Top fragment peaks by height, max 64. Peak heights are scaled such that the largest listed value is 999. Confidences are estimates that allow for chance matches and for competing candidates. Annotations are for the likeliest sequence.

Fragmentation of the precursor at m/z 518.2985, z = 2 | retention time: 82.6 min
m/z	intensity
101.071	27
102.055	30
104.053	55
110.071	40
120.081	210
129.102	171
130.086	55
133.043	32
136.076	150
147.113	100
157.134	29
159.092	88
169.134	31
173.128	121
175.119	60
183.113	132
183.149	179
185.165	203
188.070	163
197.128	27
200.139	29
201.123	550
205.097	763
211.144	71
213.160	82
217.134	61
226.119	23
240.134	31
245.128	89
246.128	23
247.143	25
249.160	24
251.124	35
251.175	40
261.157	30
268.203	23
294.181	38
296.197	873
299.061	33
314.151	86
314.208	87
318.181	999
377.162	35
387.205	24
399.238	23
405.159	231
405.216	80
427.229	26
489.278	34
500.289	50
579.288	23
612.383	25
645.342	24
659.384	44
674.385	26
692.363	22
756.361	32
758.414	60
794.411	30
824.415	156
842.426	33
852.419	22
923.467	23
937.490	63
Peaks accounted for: none made
First choice: unknown

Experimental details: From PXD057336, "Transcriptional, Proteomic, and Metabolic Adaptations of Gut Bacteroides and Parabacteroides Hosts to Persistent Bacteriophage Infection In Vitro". Digestion protease: trypsin. Setup: Orbitrap Exploris 480, HCD.